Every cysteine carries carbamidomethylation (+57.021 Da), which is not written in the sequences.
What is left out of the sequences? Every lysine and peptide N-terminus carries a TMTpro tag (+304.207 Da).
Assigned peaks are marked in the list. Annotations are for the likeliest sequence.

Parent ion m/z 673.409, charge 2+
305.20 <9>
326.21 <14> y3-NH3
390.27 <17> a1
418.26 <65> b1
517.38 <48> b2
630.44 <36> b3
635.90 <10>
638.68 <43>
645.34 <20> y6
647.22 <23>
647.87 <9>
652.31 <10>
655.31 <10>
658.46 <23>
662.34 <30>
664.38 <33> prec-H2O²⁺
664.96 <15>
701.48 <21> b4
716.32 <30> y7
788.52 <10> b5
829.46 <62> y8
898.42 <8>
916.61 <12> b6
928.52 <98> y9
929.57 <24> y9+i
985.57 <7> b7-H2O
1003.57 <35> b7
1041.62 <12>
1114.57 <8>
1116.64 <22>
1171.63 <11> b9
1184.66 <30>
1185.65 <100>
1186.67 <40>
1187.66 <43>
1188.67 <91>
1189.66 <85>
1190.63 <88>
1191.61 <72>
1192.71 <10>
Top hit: LVLASQSPAR
P(correct): 0.99
Modifications: only the fixed ones | Molecular formula: C53[13C]7H105N15[15N]2O17 | Calculated mass: 1344.8050 Da | Bonds covered: 8 of 9 | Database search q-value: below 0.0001 | Source protein: Nucleoside triphosphate pyrophosphatase (KY5_5059c, A0A291QEY5) | Position in protein: 8-17 | Protein's organism: Streptomyces formicae

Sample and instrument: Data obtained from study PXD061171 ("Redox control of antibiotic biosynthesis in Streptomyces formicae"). The biological source of the sample is Streptomyces formicae. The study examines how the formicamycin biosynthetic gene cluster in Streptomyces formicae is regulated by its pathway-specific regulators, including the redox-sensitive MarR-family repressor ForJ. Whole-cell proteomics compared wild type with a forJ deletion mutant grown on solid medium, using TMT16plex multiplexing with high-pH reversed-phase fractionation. Experimental condition: material: whole-cell biomass; medium: SFM agar; time: 5 days growth. Cleavage enzyme: trypsin. MS/MS on Orbitrap Eclipse, fragmentation by CID. Fragment tolerance: 0.5 m/z.